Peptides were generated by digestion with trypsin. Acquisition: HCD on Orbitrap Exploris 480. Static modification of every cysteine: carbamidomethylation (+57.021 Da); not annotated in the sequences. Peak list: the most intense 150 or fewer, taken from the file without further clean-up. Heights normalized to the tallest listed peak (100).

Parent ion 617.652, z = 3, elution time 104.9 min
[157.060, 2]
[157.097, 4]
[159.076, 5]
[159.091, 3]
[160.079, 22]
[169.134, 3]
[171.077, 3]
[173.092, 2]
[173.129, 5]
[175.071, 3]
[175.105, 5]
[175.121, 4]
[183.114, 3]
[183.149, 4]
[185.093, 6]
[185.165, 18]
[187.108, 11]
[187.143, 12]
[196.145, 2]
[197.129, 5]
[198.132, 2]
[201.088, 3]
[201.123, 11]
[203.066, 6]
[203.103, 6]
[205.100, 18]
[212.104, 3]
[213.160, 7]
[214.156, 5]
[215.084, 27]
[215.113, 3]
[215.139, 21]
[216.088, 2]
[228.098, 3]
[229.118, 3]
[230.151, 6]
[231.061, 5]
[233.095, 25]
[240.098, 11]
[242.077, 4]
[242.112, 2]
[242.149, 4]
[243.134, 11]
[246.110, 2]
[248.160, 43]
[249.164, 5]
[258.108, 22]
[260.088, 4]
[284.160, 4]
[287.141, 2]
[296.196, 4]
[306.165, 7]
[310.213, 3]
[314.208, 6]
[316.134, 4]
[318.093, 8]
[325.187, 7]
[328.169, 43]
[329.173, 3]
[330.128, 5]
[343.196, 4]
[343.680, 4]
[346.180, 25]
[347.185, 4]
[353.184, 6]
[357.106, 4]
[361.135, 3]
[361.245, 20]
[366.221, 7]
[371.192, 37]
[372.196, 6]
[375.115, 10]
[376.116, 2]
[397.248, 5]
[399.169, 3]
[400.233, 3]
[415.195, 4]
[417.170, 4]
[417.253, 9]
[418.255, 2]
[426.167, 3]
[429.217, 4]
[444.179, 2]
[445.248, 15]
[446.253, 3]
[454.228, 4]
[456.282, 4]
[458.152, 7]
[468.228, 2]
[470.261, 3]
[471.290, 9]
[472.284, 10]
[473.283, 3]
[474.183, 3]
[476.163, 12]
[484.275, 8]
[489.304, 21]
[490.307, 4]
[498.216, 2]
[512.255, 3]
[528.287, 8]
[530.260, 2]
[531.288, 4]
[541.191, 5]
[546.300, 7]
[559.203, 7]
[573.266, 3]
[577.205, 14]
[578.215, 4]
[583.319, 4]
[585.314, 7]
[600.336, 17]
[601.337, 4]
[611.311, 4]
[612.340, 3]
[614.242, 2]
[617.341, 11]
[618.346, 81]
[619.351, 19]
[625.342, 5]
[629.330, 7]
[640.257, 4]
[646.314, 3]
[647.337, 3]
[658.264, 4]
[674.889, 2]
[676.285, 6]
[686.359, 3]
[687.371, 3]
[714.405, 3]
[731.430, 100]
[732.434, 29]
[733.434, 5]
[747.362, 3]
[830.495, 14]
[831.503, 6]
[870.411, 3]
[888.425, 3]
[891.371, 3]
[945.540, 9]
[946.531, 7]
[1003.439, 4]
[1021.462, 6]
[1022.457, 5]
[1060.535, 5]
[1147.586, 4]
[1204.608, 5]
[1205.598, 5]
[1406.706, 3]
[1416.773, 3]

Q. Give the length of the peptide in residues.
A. The peptide is 17 residues long.

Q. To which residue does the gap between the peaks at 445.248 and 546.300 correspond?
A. The match is threonine (T): gap 101.052, residue mass 101.048.

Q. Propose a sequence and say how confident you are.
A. MTIVTTGSDDVIEQITK
How sure: very strong

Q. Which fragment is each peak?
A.
  731.430 y6
  248.160 y2
  328.169 b3-H2O
  371.192 internal IEQ
  732.434 y6 iso1
  215.084 b2-H2O
  346.180 b3
  233.095 b2
  258.108 internal EQ
  215.139 internal TI
  489.304 y4
  361.245 y3
  619.351 a6
  205.100 a2
  185.165 internal IV-CO
  600.336 y5-H2O
  445.248 b4
  830.495 y7
  187.143 internal TI-CO
  201.123 internal VT
  243.134 internal IE
  240.098 internal EQ-H2O
  375.115 internal GSDD
  471.290 y4-H2O
  417.253 a4
  318.093 internal SDD
  528.287 b5-H2O
  484.275 internal IEQI
  629.330 b6-H2O
  213.160 internal IV
  325.187 internal QIT-H2O
  366.221 y6 2+
  546.300 b5
  230.151 y2-H2O
  353.184 internal IEQ-H2O
  203.103 internal TT
  314.208 internal TIV
  185.093 internal TT-H2O
  203.066 internal SD
  831.503 y7 iso1
  372.196 internal IEQ iso1
  197.129 internal TI-H2O
  733.434 y6 iso2
  214.156 internal QI-CO
  173.129 internal VT-CO
  330.128 internal DDV
  159.076 internal TG
  231.061 internal DD
  1204.608 y11
  249.164 y2 iso1
  260.088 internal GSD
  242.077 internal GSD-H2O
  343.196 internal QIT
  490.307 y4 iso1
  242.149 internal QI
  296.196 internal TIV-H2O
  347.185 b3 iso1
  1147.586 y10
  601.337 y5-H2O iso1
  1003.439 b10-H2O
  446.253 b4 iso1
  361.135 internal TGSD
  686.359 b7-H2O
  228.098 internal TGS-H2O
  329.173 b3-H2O iso1
  647.337 b6
  714.405 y6-NH3
  1406.706 y13
  183.114 internal VT-H2O
  470.261 internal VIEQ
  175.071 internal SD-CO
  246.110 internal TGS
  376.116 internal GSDD iso1
  216.088 b2-H2O iso1
  418.255 a4 iso1

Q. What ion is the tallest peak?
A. The ion observed at m/z 731.430 is y6. It represents the last 6 residues (IEQITK), charge 1+.